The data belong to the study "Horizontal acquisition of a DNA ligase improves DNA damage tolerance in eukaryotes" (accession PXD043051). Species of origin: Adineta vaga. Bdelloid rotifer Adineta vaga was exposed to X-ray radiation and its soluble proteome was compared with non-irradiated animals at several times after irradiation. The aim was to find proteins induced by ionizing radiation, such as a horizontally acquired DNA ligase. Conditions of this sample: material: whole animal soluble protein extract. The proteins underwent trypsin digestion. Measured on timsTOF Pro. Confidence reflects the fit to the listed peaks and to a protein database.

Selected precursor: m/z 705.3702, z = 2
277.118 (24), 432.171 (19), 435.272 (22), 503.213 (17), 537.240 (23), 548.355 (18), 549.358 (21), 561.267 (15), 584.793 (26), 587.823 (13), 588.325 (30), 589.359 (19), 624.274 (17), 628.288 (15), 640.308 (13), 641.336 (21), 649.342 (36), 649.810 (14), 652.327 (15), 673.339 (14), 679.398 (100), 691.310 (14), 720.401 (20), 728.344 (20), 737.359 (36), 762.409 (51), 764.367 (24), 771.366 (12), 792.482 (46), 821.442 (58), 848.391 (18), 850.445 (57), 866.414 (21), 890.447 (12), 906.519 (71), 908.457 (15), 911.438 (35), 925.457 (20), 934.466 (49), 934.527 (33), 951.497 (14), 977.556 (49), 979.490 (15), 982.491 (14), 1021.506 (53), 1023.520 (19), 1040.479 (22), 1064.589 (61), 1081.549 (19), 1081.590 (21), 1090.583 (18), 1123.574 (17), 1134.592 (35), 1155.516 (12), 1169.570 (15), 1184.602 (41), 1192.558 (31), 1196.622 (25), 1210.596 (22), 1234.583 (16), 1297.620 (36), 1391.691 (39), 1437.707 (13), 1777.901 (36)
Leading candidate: NVDFLTMTVIEK, confident
Modifications: none
Formula: C63H104N14O20S
Theoretical neutral mass: 1408.7272 Da
Precursor error: -1.0 ppm
Bonds covered: 8 of 11
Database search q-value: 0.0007
Measured neutral mass: 1408.726 Da
Identified fragments: 589.359 [y5], 720.401 [y6], 821.442 [y7], 934.527 [y8], 1021.506 [b9], 1064.589 [y9-NH3], 1081.590 [y9], 1134.592 [b10], 1196.622 [y10]